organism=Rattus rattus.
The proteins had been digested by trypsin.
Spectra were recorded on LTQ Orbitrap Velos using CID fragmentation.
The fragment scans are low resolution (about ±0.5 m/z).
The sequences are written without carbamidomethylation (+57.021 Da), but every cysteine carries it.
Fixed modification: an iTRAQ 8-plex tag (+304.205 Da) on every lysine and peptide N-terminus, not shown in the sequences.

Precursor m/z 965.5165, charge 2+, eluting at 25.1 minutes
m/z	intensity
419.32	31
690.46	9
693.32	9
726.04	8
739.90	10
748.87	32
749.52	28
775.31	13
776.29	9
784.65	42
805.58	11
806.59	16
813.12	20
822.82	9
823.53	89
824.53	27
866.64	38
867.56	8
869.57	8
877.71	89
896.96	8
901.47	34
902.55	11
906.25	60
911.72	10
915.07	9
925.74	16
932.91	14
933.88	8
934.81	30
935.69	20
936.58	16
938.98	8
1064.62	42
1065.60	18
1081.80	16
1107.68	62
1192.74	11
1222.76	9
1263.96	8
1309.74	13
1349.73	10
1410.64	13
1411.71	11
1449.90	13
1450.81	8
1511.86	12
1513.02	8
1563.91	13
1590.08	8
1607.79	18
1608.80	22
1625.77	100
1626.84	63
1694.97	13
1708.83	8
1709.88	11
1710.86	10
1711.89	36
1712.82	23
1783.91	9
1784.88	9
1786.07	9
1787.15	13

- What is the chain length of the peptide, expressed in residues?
  13 amino acid residues.

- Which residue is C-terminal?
  Threonine [T].

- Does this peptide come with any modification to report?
  Negative.

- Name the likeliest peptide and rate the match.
  NTTSDLQKAGEGT
Certainty: very strong

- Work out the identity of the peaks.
  419.32 [b1]; 690.46 [b4-18]; 748.87 [b8^2]; 784.65 [b9^2]; 805.58 [b5-18]; 806.59 [b5-17]; 813.12 [b10^2]; 823.53 [b5]; 824.53 [b5 M+1]; 866.64 [y6]; 867.56 [y6 M+1]; 877.71 [b11^2]; 906.25 [b12^2]; 936.58 [b6]; 1064.62 [b7]; 1065.60 [b7 M+1]; 1107.68 [y8]; 1222.76 [y9]; 1309.74 [y10]; 1511.86 [y12]; 1513.02 [y12 M+1]

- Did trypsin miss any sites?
  Yes: after K8 (1 in all).

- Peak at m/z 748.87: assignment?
  The m/z 748.87 peak is b8^2, meaning the first 8 residues (NTTSDLQK), charge 2+.

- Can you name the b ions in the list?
  b1, b5, b6, b7, b8, b9, b10, b11 and b12.